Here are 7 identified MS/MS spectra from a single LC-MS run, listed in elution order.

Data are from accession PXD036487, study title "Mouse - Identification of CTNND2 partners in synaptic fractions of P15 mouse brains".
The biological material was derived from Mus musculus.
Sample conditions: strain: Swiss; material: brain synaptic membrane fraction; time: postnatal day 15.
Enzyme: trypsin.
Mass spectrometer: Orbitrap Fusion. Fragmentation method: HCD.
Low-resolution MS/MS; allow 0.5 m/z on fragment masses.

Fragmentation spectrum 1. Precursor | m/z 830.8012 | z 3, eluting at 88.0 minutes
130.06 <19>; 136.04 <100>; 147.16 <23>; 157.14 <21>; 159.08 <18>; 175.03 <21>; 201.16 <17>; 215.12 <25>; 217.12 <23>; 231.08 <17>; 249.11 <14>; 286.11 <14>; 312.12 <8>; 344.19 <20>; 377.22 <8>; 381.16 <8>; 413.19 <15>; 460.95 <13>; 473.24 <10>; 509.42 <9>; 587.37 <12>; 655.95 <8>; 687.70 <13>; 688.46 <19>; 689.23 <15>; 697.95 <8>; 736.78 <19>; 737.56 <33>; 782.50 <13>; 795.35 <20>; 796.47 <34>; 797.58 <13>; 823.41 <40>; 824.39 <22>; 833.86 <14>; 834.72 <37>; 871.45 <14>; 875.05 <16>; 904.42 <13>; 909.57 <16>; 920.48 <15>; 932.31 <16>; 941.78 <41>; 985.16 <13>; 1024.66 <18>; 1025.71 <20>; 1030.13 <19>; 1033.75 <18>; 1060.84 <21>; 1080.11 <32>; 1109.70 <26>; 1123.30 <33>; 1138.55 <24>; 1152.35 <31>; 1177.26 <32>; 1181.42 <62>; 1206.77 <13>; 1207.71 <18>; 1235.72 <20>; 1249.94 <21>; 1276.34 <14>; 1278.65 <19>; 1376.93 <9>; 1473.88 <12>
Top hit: ERETPPLPPPPPAANLLLLGPSGR with an M+1 precursor (90%)
Intensity explained: 26%
Bond coverage: 9 of 23
Source protein: Neuronal tyrosine-phosphorylated phosphoinositide-3-kinase adapter 1 (Nyap1, Q6PFX7)
Species: Mus musculus
Fragment annotation:
130.06 <19> (none); 136.04 <100> (none); 147.16 <23> (none); 157.14 <21> (y1-H2O); 159.08 <18> (none); 175.03 <21> (y1); 201.16 <17> (none); 215.12 <25> (y2-NH3); 217.12 <23> (none); 231.08 <17> (none); 249.11 <14> (none); 286.11 <14> (b2); 312.12 <8> (none); 344.19 <20> (none); 377.22 <8> (none); 381.16 <8> (none); 413.19 <15> (none); 460.95 <13> (b8^2); 473.24 <10> (y5); 509.42 <9> (b9^2); 587.37 <12> (none); 655.95 <8> (none); 687.70 <13> (none); 688.46 <19> (y14^2); 689.23 <15> (none); 697.95 <8> (none); 736.78 <19> (y15^2); 737.56 <33> (none); 782.50 <13> (none); 795.35 <20> (y8-NH3 or a7); 796.47 <34> (none); 797.58 <13> (none); 823.41 <40> (b7); 824.39 <22> (b7 isotope); 833.86 <14> (y17^2); 834.72 <37> (none); 871.45 <14> (none); 875.05 <16> (none); 904.42 <13> (none); 909.57 <16> (none); 920.48 <15> (b8); 932.31 <16> (none); 941.78 <41> (none); 985.16 <13> (none); 1024.66 <18> (none); 1025.71 <20> (none); 1030.13 <19> (none); 1033.75 <18> (none); 1060.84 <21> (none); 1080.11 <32> (none); 1109.70 <26> (none); 1123.30 <33> (none); 1138.55 <24> (none); 1152.35 <31> (none); 1177.26 <32> (none); 1181.42 <62> (y12); 1206.77 <13> (none); 1207.71 <18> (none); 1235.72 <20> (none); 1249.94 <21> (none); 1276.34 <14> (none); 1278.65 <19> (y13); 1376.93 <9> (none); 1473.88 <12> (none)

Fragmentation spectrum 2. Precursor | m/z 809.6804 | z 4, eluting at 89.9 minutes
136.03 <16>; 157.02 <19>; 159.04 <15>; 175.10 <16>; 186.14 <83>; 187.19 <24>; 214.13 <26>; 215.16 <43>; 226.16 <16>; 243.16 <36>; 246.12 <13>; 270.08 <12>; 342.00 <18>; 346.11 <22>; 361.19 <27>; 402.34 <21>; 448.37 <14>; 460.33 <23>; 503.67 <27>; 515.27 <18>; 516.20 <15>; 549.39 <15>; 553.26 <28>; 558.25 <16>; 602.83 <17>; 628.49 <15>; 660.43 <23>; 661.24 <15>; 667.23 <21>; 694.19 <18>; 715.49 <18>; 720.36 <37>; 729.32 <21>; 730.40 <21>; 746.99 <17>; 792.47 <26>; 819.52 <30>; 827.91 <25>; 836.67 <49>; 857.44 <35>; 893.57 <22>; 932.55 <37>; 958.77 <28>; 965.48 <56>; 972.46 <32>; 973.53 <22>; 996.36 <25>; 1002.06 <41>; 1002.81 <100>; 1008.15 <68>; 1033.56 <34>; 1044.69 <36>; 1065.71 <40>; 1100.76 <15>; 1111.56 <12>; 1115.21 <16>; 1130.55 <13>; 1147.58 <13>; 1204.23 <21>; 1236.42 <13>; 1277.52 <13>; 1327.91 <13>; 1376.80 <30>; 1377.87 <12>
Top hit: NVQALTHNQVVDMLIECPKGSEVTLLVQR with an M+1 precursor (99%)
Intensity explained: 43%
Bond coverage: 16 of 28
Source protein: Membrane-associated guanylate kinase, WW and PDZ domain-containing protein 1 (Magi1, Q6RHR9)
Species: Mus musculus
Fragment annotation:
136.03 <16> (none); 157.02 <19> (y1-H2O); 159.04 <15> (none); 175.10 <16> (y1); 186.14 <83> (a2); 187.19 <24> (none); 214.13 <26> (b2); 215.16 <43> (none); 226.16 <16> (none); 243.16 <36> (none); 246.12 <13> (none); 270.08 <12> (none); 342.00 <18> (b3); 346.11 <22> (none); 361.19 <27> (none); 402.34 <21> (y3); 448.37 <14> (none); 460.33 <23> (none); 503.67 <27> (b9^2); 515.27 <18> (y4); 516.20 <15> (none); 549.39 <15> (none); 553.26 <28> (b10^2); 558.25 <16> (y15^3); 602.83 <17> (b11^2); 628.49 <15> (y5); 660.43 <23> (b12^2); 661.24 <15> (none); 667.23 <21> (none); 694.19 <18> (none); 715.49 <18> (y13^2); 720.36 <37> (none); 729.32 <21> (y6); 730.40 <21> (none); 746.99 <17> (none); 792.47 <26> (none); 819.52 <30> (none); 827.91 <25> (none); 836.67 <49> (y15^2); 857.44 <35> (none); 893.57 <22> (none); 932.55 <37> (none); 958.77 <28> (y17^2); 965.48 <56> (y26^3); 972.46 <32> (none); 973.53 <22> (none); 996.36 <25> (none); 1002.06 <41> (none); 1002.81 <100> (none); 1008.15 <68> (y27^3); 1033.56 <34> (none); 1044.69 <36> (y9); 1065.71 <40> (y19^2); 1100.76 <15> (none); 1111.56 <12> (none); 1115.21 <16> (y20^2); 1130.55 <13> (b21-H2O^2); 1147.58 <13> (none); 1204.23 <21> (b22^2); 1236.42 <13> (y22^2); 1277.52 <13> (none); 1327.91 <13> (none); 1376.80 <30> (none); 1377.87 <12> (none)

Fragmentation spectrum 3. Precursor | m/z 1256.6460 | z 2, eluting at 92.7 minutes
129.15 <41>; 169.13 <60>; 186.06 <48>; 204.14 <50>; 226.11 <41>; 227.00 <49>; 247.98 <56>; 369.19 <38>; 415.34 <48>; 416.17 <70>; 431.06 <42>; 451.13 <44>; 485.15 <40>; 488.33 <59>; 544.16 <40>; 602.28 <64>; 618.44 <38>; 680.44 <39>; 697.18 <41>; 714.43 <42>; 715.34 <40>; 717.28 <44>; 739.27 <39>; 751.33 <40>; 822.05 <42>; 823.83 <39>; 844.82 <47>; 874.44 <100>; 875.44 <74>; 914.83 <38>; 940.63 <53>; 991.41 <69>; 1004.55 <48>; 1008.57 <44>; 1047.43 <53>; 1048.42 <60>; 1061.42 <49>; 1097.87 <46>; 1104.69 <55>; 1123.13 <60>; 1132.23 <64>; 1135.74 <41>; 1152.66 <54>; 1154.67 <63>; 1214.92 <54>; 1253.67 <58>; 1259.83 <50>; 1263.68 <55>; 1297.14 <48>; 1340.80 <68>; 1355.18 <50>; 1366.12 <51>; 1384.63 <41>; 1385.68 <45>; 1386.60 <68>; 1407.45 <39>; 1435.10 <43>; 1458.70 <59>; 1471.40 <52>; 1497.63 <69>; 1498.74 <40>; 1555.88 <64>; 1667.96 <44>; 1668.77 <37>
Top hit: AVSTQNLELGLMTYDGNTGLLATK with an M+2 precursor (85%); alternatively other (15%)
Intensity explained: 19%
Bond coverage: 9 of 23
Source protein: Teneurin-2 (Tenm2, Q9WTS5)
Species: Mus musculus
Fragment annotation:
129.15 <41> (none); 169.13 <60> (none); 186.06 <48> (none); 204.14 <50> (none); 226.11 <41> (none); 227.00 <49> (none); 247.98 <56> (y2); 369.19 <38> (none); 415.34 <48> (none); 416.17 <70> (none); 431.06 <42> (none); 451.13 <44> (none); 485.15 <40> (none); 488.33 <59> (none); 544.16 <40> (none); 602.28 <64> (y6); 618.44 <38> (none); 680.44 <39> (none); 697.18 <41> (none); 714.43 <42> (b7); 715.34 <40> (none); 717.28 <44> (none); 739.27 <39> (none); 751.33 <40> (none); 822.05 <42> (none); 823.83 <39> (none); 844.82 <47> (none); 874.44 <100> (y9); 875.44 <74> (none); 914.83 <38> (none); 940.63 <53> (none); 991.41 <69> (none); 1004.55 <48> (none); 1008.57 <44> (none); 1047.43 <53> (none); 1048.42 <60> (none); 1061.42 <49> (none); 1097.87 <46> (none); 1104.69 <55> (none); 1123.13 <60> (none); 1132.23 <64> (none); 1135.74 <41> (none); 1152.66 <54> (y11); 1154.67 <63> (none); 1214.92 <54> (none); 1253.67 <58> (y12); 1259.83 <50> (none); 1263.68 <55> (none); 1297.14 <48> (none); 1340.80 <68> (none); 1355.18 <50> (none); 1366.12 <51> (none); 1384.63 <41> (y13); 1385.68 <45> (none); 1386.60 <68> (none); 1407.45 <39> (none); 1435.10 <43> (none); 1458.70 <59> (none); 1471.40 <52> (none); 1497.63 <69> (y14); 1498.74 <40> (y14 isotope); 1555.88 <64> (none); 1667.96 <44> (y16); 1668.77 <37> (y16 isotope)

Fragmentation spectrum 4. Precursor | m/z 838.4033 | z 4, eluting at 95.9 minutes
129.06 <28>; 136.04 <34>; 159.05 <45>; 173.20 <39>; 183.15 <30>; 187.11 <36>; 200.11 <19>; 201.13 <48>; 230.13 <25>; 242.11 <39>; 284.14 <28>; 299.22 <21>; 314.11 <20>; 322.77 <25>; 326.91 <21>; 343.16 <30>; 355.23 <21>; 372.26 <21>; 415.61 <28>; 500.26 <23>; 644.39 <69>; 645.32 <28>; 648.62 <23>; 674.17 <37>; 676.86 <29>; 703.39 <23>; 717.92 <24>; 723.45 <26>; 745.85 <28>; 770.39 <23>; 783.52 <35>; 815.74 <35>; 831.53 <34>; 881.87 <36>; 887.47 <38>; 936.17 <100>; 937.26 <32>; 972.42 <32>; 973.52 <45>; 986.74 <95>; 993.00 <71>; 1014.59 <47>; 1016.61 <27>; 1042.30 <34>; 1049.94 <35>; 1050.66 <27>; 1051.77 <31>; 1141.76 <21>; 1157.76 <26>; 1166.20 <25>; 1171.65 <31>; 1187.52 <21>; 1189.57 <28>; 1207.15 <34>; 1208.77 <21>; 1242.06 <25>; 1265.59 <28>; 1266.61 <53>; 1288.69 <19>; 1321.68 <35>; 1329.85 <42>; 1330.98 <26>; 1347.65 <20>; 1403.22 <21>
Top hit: LSTAGLFQTDCEHADSLAQAVEDDWPPFRK with an M+3 precursor (85%); alternatively other (15%)
Intensity explained: 35%
Bond coverage: 9 of 29
Source protein: Lethal(2) giant larvae protein homolog 1 (Llgl1, Q80Y17)
Species: Mus musculus
Fragment annotation:
129.06 <28> (y1-H2O); 136.04 <34> (none); 159.05 <45> (Imm-W); 173.20 <39> (a2); 183.15 <30> (b2-H2O); 187.11 <36> (none); 200.11 <19> (none); 201.13 <48> (b2); 230.13 <25> (none); 242.11 <39> (none); 284.14 <28> (b3-H2O); 299.22 <21> (none); 314.11 <20> (none); 322.77 <25> (y5^2); 326.91 <21> (none); 343.16 <30> (none); 355.23 <21> (b4-H2O); 372.26 <21> (none); 415.61 <28> (none); 500.26 <23> (none); 644.39 <69> (y5); 645.32 <28> (y5 isotope); 648.62 <23> (none); 674.17 <37> (none); 676.86 <29> (none); 703.39 <23> (none); 717.92 <24> (none); 723.45 <26> (none); 745.85 <28> (none); 770.39 <23> (none); 783.52 <35> (none); 815.74 <35> (none); 831.53 <34> (none); 881.87 <36> (none); 887.47 <38> (none); 936.17 <100> (y24^3); 937.26 <32> (none); 972.42 <32> (none); 973.52 <45> (none); 986.74 <95> (none); 993.00 <71> (none); 1014.59 <47> (none); 1016.61 <27> (b10-H2O or y27^3); 1042.30 <34> (none); 1049.94 <35> (y28^3); 1050.66 <27> (none); 1051.77 <31> (none); 1141.76 <21> (none); 1157.76 <26> (y20^2); 1166.20 <25> (none); 1171.65 <31> (none); 1187.52 <21> (none); 1189.57 <28> (y9); 1207.15 <34> (none); 1208.77 <21> (none); 1242.06 <25> (none); 1265.59 <28> (y22^2); 1266.61 <53> (b12); 1288.69 <19> (y10); 1321.68 <35> (none); 1329.85 <42> (y23^2); 1330.98 <26> (none); 1347.65 <20> (none); 1403.22 <21> (y24^2)

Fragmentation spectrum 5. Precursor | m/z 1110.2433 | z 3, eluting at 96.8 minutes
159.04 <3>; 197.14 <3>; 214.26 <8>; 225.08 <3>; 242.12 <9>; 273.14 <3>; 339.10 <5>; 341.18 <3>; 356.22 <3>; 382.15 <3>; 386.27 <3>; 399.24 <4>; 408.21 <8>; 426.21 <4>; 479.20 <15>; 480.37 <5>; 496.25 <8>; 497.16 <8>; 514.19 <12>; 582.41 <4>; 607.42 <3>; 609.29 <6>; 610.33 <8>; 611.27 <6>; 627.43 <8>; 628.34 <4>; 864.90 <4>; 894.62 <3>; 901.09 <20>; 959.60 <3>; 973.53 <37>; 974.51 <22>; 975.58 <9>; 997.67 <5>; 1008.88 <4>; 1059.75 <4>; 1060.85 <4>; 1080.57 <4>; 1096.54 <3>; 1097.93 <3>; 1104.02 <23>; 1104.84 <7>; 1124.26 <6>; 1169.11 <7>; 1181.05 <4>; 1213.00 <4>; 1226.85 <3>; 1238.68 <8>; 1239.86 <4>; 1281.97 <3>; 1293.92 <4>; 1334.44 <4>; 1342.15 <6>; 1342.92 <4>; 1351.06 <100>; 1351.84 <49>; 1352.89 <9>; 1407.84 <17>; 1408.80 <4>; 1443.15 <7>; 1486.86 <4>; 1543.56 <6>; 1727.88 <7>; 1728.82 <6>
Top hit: QLNSALPQDIESLTGGLTGSKGADPPEFAALTK with an M+2 precursor (85%); alternatively other (15%)
Intensity explained: 50%
Bond coverage: 8 of 32
Source protein: Liprin-alpha-2 (Ppfia2, Q8BSS9)
Species: Mus musculus
Fragment annotation:
159.04 <3> (none); 197.14 <3> (none); 214.26 <8> (a2); 225.08 <3> (b2-NH3); 242.12 <9> (b2); 273.14 <3> (none); 339.10 <5> (b3-NH3); 341.18 <3> (none); 356.22 <3> (b3); 382.15 <3> (none); 386.27 <3> (none); 399.24 <4> (none); 408.21 <8> (none); 426.21 <4> (b4-NH3); 479.20 <15> (none); 480.37 <5> (none); 496.25 <8> (b5-H2O); 497.16 <8> (b5-NH3); 514.19 <12> (b5); 582.41 <4> (none); 607.42 <3> (none); 609.29 <6> (none); 610.33 <8> (b6-NH3); 611.27 <6> (none); 627.43 <8> (b6); 628.34 <4> (b6 isotope); 864.90 <4> (none); 894.62 <3> (none); 901.09 <20> (y27^3); 959.60 <3> (y20^2); 973.53 <37> (y9); 974.51 <22> (y9 isotope); 975.58 <9> (none); 997.67 <5> (none); 1008.88 <4> (none); 1059.75 <4> (y22^2); 1060.85 <4> (none); 1080.57 <4> (b10); 1096.54 <3> (none); 1097.93 <3> (none); 1104.02 <23> (none); 1104.84 <7> (none); 1124.26 <6> (y23^2); 1169.11 <7> (none); 1181.05 <4> (none); 1213.00 <4> (none); 1226.85 <3> (none); 1238.68 <8> (none); 1239.86 <4> (none); 1281.97 <3> (none); 1293.92 <4> (none); 1334.44 <4> (none); 1342.15 <6> (none); 1342.92 <4> (none); 1351.06 <100> (y27^2); 1351.84 <49> (none); 1352.89 <9> (none); 1407.84 <17> (none); 1408.80 <4> (none); 1443.15 <7> (none); 1486.86 <4> (none); 1543.56 <6> (y31^2); 1727.88 <7> (none); 1728.82 <6> (none)

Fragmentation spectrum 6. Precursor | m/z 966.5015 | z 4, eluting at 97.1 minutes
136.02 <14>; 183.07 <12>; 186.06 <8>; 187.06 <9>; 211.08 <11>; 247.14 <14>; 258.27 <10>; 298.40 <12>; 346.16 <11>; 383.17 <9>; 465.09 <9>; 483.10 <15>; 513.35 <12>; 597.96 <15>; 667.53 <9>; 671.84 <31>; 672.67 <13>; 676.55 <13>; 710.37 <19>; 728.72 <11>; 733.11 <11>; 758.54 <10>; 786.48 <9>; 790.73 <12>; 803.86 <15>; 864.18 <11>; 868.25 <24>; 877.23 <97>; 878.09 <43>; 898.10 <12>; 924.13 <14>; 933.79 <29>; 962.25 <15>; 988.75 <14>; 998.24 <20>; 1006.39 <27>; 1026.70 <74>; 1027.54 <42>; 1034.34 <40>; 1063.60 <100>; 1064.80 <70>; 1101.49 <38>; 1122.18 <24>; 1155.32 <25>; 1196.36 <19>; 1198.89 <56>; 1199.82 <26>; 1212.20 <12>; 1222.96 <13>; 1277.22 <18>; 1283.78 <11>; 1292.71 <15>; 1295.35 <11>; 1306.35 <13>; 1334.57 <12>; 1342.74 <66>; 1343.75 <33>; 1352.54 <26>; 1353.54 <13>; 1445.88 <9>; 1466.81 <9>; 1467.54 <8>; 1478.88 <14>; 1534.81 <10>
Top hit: SPQGLSDTGYSSDGISGSLGEIPSLIPSDEKDLLKGLK with an M+2 precursor (90%)
Intensity explained: 41%
Bond coverage: 10 of 37
Source protein: Protein piccolo (Pclo, Q9QYX7)
Species: Mus musculus
Fragment annotation:
136.02 <14> (Imm-Y); 183.07 <12> (none); 186.06 <8> (none); 187.06 <9> (none); 211.08 <11> (none); 247.14 <14> (none); 258.27 <10> (none); 298.40 <12> (none); 346.16 <11> (none); 383.17 <9> (none); 465.09 <9> (none); 483.10 <15> (b5); 513.35 <12> (none); 597.96 <15> (none); 667.53 <9> (none); 671.84 <31> (y12^2 or y6); 672.67 <13> (none); 676.55 <13> (none); 710.37 <19> (none); 728.72 <11> (y13^2); 733.11 <11> (none); 758.54 <10> (none); 786.48 <9> (y7 or b8); 790.73 <12> (none); 803.86 <15> (none); 864.18 <11> (none); 868.25 <24> (none); 877.23 <97> (y16^2); 878.09 <43> (none); 898.10 <12> (none); 924.13 <14> (none); 933.79 <29> (y17^2 or b20^2); 962.25 <15> (none); 988.75 <14> (none); 998.24 <20> (y18^2 or b21^2); 1006.39 <27> (b10); 1026.70 <74> (y19^2); 1027.54 <42> (none); 1034.34 <40> (none); 1063.60 <100> (none); 1064.80 <70> (none); 1101.49 <38> (none); 1122.18 <24> (none); 1155.32 <25> (y22^2); 1196.36 <19> (none); 1198.89 <56> (y23^2); 1199.82 <26> (none); 1212.20 <12> (none); 1222.96 <13> (none); 1277.22 <18> (none); 1283.78 <11> (y25^2); 1292.71 <15> (none); 1295.35 <11> (b13); 1306.35 <13> (none); 1334.57 <12> (b14-H2O); 1342.74 <66> (y12); 1343.75 <33> (y12 isotope); 1352.54 <26> (b14); 1353.54 <13> (b14 isotope); 1445.88 <9> (none); 1466.81 <9> (none); 1467.54 <8> (none); 1478.88 <14> (none); 1534.81 <10> (none)

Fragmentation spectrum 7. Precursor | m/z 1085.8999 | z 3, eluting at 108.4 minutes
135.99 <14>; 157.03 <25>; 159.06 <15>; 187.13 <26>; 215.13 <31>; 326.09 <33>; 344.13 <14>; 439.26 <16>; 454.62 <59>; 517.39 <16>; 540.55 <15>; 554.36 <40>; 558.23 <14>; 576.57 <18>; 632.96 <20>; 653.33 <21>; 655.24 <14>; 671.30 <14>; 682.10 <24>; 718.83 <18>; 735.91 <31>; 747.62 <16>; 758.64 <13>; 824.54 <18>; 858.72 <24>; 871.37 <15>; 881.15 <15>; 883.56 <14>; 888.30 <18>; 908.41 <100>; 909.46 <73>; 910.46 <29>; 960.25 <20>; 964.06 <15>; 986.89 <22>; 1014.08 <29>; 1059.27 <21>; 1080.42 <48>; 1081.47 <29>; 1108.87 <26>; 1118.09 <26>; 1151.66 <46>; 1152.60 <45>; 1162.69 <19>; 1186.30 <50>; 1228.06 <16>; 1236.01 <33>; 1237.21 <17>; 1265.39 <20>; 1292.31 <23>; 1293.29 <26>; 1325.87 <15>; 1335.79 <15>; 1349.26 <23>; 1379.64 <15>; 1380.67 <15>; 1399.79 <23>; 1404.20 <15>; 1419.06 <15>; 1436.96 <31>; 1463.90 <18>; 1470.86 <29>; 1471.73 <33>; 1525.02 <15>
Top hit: TLLETLLVHSLDTPLDIDIAGDPEYERSK with an M+2 precursor (99%)
Intensity explained: 51%
Bond coverage: 15 of 28
Source protein: Protocadherin 1 (Pcdh1, F7BJK1)
Species: Mus musculus
Fragment annotation:
135.99 <14> (Imm-Y); 157.03 <25> (none); 159.06 <15> (none); 187.13 <26> (a2); 215.13 <31> (b2); 326.09 <33> (none); 344.13 <14> (none); 439.26 <16> (b4-H2O); 454.62 <59> (y7^2); 517.39 <16> (none); 540.55 <15> (none); 554.36 <40> (b10^2); 558.23 <14> (b5); 576.57 <18> (y10^2); 632.96 <20> (y11^2); 653.33 <21> (b6-H2O); 655.24 <14> (none); 671.30 <14> (b6); 682.10 <24> (y5); 718.83 <18> (b13^2); 735.91 <31> (none); 747.62 <16> (none); 758.64 <13> (b14-H2O^2); 824.54 <18> (none); 858.72 <24> (none); 871.37 <15> (none); 881.15 <15> (none); 883.56 <14> (b8); 888.30 <18> (none); 908.41 <100> (y7); 909.46 <73> (none); 910.46 <29> (none); 960.25 <20> (y17^2); 964.06 <15> (none); 986.89 <22> (none); 1014.08 <29> (y27^3); 1059.27 <21> (none); 1080.42 <48> (y9); 1081.47 <29> (y9 isotope); 1108.87 <26> (none); 1118.09 <26> (none); 1151.66 <46> (y10); 1152.60 <45> (none); 1162.69 <19> (none); 1186.30 <50> (y21^2); 1228.06 <16> (none); 1236.01 <33> (y22^2); 1237.21 <17> (none); 1265.39 <20> (none); 1292.31 <23> (y23^2); 1293.29 <26> (none); 1325.87 <15> (none); 1335.79 <15> (b12); 1349.26 <23> (none); 1379.64 <15> (y12); 1380.67 <15> (y12 isotope); 1399.79 <23> (none); 1404.20 <15> (none); 1419.06 <15> (none); 1436.96 <31> (b13); 1463.90 <18> (y26^2); 1470.86 <29> (none); 1471.73 <33> (none); 1525.02 <15> (none)